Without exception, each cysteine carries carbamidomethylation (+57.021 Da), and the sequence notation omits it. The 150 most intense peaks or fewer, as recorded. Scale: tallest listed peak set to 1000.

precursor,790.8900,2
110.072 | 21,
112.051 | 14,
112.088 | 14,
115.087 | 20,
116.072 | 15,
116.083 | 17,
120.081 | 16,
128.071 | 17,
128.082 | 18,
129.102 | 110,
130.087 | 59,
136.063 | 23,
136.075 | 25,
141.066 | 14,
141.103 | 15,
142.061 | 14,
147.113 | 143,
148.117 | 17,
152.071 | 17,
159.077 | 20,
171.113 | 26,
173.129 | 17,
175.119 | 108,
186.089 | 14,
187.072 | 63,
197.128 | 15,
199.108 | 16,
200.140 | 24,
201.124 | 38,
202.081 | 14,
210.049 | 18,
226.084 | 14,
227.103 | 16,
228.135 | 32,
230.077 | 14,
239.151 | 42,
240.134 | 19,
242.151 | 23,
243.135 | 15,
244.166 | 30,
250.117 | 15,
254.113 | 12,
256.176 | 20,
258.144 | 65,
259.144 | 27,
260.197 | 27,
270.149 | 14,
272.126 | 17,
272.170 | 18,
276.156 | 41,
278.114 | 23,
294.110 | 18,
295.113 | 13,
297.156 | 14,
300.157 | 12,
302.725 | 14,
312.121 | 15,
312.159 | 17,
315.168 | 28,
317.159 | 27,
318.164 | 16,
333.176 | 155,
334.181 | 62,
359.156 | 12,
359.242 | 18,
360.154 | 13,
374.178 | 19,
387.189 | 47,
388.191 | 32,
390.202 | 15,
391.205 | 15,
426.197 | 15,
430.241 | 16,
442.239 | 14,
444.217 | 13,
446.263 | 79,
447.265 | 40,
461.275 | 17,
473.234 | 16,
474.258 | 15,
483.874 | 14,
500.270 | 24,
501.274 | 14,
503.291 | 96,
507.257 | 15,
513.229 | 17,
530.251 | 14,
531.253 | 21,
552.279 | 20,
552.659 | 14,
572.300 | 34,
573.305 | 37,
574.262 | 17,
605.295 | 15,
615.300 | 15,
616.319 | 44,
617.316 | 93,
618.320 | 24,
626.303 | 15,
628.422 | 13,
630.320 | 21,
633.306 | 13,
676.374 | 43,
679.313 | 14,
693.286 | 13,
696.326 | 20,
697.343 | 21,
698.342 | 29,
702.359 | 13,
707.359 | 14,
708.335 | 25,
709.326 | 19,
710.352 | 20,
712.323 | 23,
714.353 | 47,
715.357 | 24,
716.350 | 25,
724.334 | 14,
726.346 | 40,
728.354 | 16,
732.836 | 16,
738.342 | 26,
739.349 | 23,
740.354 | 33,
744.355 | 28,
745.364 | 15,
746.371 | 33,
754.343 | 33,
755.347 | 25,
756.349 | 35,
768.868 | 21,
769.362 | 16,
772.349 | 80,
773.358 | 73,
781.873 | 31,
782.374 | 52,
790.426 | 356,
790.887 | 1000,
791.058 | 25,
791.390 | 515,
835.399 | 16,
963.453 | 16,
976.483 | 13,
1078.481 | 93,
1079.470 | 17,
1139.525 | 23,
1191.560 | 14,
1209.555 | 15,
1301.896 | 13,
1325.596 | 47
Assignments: 175.119 [y1 +R] | 390.202 [y3 +NT] | 503.291 [y4 +L] | 746.371 [y6 +QD] | 976.483 [y8 +TE] | 1139.525 [y9 +Y] | 1325.596 [y11 +GE] | 256.176 [b2 +VR] | 442.239 [b4 +GE] | 605.295 [b5 +Y] | 835.399 [b7 +TE] | 963.453 [b8 +Q] | 1078.481 [b9 +D] | 1191.560 [b10 +L] | 259.144 [y2-NH3] | 728.354 [y6-H2O] | 732.836 [y12-NH3^2] | 239.151 [b2-NH3] | 473.234 [b8-H2O^2] | 781.873 [p-H2O^2] | 782.374 [p-NH3^2] | 790.887 [p^2] | 359.156 [int(TEQ)] | 112.088 [imm(R-NH3)] | 136.075 [imm(Y)] | 791.390 [p^2 isotope]
Peptide call: VRGEYTEQDLNTR
Assignment confidence: very high, 99%
Next best: n/a
Molecular formula: C65H105N21O25
Theoretical neutral mass: 1579.7590 Da
Error: +4.0 ppm
Share of listed intensity explained: 39%
Cleavages seen: 8 of 12
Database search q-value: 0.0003
From protein: MICOS complex subunit MIC60-2 (immt-2, Q9XXN2)
Organism: Caenorhabditis elegans
Observed mass: 1579.765 Da

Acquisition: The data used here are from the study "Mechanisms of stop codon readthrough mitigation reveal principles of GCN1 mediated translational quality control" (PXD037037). Organisms in this study: Caenorhabditis elegans and Homo sapiens. Proteins were proteolysed with trypsin. Precursors were fragmented using HCD; instrument: Q Exactive HF.